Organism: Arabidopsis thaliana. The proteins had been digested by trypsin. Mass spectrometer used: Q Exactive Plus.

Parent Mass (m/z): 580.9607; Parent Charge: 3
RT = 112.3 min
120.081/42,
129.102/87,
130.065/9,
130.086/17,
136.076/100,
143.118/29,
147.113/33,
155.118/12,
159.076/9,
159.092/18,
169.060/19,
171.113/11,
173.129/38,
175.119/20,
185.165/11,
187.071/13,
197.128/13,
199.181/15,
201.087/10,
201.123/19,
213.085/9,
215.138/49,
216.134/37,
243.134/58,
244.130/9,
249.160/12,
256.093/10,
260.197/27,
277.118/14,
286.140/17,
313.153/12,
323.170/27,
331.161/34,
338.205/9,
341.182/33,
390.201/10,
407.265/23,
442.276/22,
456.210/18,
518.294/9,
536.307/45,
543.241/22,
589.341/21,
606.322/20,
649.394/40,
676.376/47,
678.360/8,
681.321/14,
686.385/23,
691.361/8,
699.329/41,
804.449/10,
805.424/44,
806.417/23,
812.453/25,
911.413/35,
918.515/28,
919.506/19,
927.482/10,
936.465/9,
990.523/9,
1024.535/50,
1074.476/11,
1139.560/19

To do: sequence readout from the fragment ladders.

Neutral precursor mass: 1739.860 Da, from m/z 580.9607 at charge 3+.

y ions: C-terminus first, starting mass water plus a proton (19.018):
y1 147.113: +128.095 = K
y2 260.197: +113.084 = L/I
y3 407.265: +147.068 = F
y4 536.307: +129.042 = E
y5 649.394: +113.087 = L/I
y6 812.453: +163.059 = Y
y7 927.482: +115.029 = D
y8 1024.535: +97.053 = P
y9 1139.560: +115.025 = D
Gap from the last y ion to MH+: 601.31 = an unread stretch

These singly charged ions give only part of the sequence: {601.31}DPDYLEFLK. L = Leu or Ile.

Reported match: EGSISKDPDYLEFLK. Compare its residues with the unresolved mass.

601.31 = EGSISK (calculated 601.307)
Calculated mass 1739.862 Da; observed 1739.860 Da.

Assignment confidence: confident
Annotation: imm. Y = 136.076, y1-18 = 129.102, int. LE = 243.134, y8 = 1024.535, int. LE-28 = 215.138, y4 = 536.307, imm. F = 120.081, b7-18 = 699.329, y5 = 649.394, int. SI-28 = 173.129, int. SK = 216.134, b9-18 = 911.413, int. SKD = 331.161, y1 = 147.113, int. KDP = 341.182, y2 = 260.197, y6 = 812.453, y14^2+ = 806.417, y3 = 407.265, int. SI = 201.123, y9 = 1139.560, b2-18 = 169.060, b5-18 = 456.210, y1-17 = 130.086, int. EF = 277.118, b2 = 187.071, int. SKD-18 = 313.153, b10-18 = 1074.476, int. LEF = 390.201, y7 = 927.482, b3-18 = 256.093, y4-18 = 518.294, int. KD = 244.130, a2 = 159.076